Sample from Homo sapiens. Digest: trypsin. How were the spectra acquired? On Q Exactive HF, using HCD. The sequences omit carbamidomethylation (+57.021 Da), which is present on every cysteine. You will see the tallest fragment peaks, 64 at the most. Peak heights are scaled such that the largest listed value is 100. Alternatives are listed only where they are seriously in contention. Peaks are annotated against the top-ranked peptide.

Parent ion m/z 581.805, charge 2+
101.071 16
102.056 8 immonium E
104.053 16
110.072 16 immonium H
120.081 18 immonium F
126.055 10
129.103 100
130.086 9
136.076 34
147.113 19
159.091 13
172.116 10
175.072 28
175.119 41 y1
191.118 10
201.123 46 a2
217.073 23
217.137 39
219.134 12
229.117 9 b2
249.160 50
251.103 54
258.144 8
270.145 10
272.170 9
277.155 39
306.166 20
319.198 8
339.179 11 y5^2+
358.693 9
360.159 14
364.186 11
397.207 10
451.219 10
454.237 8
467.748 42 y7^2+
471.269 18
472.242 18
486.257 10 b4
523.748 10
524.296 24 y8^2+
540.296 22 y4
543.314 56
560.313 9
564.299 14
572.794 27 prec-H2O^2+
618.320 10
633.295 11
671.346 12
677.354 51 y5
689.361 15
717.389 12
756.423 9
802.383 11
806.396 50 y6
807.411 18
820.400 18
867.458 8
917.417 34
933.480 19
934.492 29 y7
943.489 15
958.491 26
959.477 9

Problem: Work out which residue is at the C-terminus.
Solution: Arginine, symbol R.

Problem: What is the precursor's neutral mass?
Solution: 1161.595 Da = 2 × (m/z − 1.00728).

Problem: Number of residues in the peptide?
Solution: It contains 9 residues.

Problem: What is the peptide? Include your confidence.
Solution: DIKEHAFFR [0.99]

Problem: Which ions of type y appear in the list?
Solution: y1, y4, y5, y6, y7 and y8.